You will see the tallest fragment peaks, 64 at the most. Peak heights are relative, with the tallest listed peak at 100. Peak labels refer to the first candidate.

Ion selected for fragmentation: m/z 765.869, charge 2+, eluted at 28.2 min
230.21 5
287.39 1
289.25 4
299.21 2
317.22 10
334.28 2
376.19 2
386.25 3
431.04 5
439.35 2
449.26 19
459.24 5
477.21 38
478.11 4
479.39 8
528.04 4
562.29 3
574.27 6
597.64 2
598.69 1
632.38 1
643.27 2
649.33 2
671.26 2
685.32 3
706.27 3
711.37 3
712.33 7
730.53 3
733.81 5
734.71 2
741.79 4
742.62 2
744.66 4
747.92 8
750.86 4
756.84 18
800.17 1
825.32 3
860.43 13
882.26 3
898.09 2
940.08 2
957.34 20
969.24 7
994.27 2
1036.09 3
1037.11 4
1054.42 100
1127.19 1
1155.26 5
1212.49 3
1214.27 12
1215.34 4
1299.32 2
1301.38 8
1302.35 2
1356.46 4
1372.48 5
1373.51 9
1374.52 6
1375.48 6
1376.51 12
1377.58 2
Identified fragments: 289.25 (a1) | 317.22 (b1) | 376.19 (y4) | 449.26 (a2) | 459.24 (b2-18) | 477.21 (b2) | 478.11 (b2 iso1) | 479.39 (y10^2+) | 562.29 (y5) | 574.27 (b3) | 671.26 (b4) | 706.27 (y7) | 756.84 (prec-18^2+) | 825.32 (b6) | 860.43 (y9) | 882.26 (b7) | 957.34 (y10) | 969.24 (b8) | 1054.42 (y11) | 1212.49 (b10) | 1214.27 (y12) | 1215.34 (y12 iso1) | 1356.46 (b12)
Peptide: [+229.1629]-SC[+57.0215]PPPGGSWGSGR
P(correct): 99%
Modifications: a TMT 6/10/11-plex tag on the N-terminus and carbamidomethylation on C2 | Theoretical neutral mass: 1529.7248 Da | Share of listed intensity explained: 66% | Protein match: Keratin, type I cytoskeletal 23 (KRT23, Q9C075) | Protein positions: 51-63 | Precursor neutral mass: 1529.723 Da | Residues the ladder does not order: P5-G6, S11-G12

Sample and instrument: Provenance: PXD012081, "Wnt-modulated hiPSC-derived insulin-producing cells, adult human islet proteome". Taxon: Homo sapiens. The sample: run type: fraction series; material: hiPSC-derived pancreatic endocrine cells and adult pancreatic islets (mixed in TMT pool); extract: basic pH reversed-phase peptide fraction. The enzyme used for digestion was trypsin. Precursors were fragmented using CID; instrument: Orbitrap Fusion. Fragment masses are of low resolution, good to about 0.5 m/z.